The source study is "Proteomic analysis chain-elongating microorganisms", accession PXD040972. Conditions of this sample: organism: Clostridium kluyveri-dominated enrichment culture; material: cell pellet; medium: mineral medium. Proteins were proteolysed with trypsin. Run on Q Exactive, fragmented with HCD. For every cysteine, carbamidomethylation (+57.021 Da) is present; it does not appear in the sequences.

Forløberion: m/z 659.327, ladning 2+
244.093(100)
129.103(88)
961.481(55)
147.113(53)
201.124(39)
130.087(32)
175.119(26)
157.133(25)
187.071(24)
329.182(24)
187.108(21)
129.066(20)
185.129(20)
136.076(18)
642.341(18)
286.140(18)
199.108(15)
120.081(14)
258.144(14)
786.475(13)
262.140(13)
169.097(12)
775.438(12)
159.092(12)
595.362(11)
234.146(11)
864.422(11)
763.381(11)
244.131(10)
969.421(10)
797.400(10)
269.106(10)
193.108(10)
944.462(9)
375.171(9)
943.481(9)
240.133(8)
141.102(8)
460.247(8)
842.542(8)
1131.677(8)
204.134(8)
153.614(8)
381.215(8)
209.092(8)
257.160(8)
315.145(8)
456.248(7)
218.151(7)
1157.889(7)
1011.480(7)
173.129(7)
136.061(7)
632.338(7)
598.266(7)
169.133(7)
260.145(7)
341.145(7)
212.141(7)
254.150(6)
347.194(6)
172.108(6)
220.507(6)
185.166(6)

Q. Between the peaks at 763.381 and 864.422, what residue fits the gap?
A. With a residue mass of 101.048, threonine (T) matches the gap of 101.041.

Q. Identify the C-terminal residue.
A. The residue is lysine (K).

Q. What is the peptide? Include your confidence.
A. AGDIPTMTANAQK (secure, 99%)

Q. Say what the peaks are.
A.
m/z 244.09: b3
m/z 129.10: y1-H2O
m/z 961.48: y9
m/z 147.11: y1
m/z 130.09: y1-NH3
m/z 329.18: y3-NH3
m/z 129.07: b2
m/z 286.14: internal GDI
m/z 258.14: y2-NH3
m/z 864.42: y8
m/z 763.38: y7
m/z 944.46: y9-NH3
m/z 943.48: y9-H2O
m/z 460.25: y4
m/z 257.16: y2-H2O
m/z 632.34: y6

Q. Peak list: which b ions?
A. b2 and b3.